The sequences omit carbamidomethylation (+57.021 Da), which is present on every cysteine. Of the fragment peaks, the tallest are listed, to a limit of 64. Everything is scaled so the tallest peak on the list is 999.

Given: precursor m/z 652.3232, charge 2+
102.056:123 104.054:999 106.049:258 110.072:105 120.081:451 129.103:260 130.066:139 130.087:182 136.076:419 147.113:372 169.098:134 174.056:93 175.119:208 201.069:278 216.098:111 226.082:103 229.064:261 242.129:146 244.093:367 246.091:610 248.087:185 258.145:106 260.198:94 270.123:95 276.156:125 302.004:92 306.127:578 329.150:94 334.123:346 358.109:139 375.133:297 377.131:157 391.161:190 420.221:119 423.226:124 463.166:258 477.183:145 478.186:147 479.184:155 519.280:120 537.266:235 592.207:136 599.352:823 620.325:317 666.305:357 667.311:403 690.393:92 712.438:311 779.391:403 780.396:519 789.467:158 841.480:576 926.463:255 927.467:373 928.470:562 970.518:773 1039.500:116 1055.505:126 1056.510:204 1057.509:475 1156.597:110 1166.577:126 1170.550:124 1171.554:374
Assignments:
175.119	y1
599.352	y5
712.438	y6
841.480	y7
970.518	y8
1156.597	y9
334.123	b2
463.166	b3
592.207	b4
270.123	b2-64
306.127	a2
620.325	prec-64^2
102.056	imm E
104.054	imm M
Candidate sequences: {"M[Oxidation]WEELPEVVR": 0.99}
Chemical formula: C58H90N14O18S | Explained intensity: 33% | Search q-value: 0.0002 | Taxon: Homo sapiens | Observed mass: 1302.632 Da | Stretches of unproven order: P6-V9
Likely interfering peptide: MNEFLENFEK, 2+, precursor 650.80. Ions: y1 147.113, b2 246.091, y2 276.156, b3 375.133, y3 423.226, y4 537.266, y6 779.391, y7 926.463, y8 1055.505

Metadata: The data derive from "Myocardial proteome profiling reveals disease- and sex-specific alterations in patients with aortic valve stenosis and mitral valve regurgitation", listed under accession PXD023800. This sample is of Homo sapiens origin. The sample: run type: pooled QC; method: Q Exactive HF-X, label-free data-dependent acquisition, unfractionated. Proteins were digested with trypsin. How were the ions fragmented? By HCD.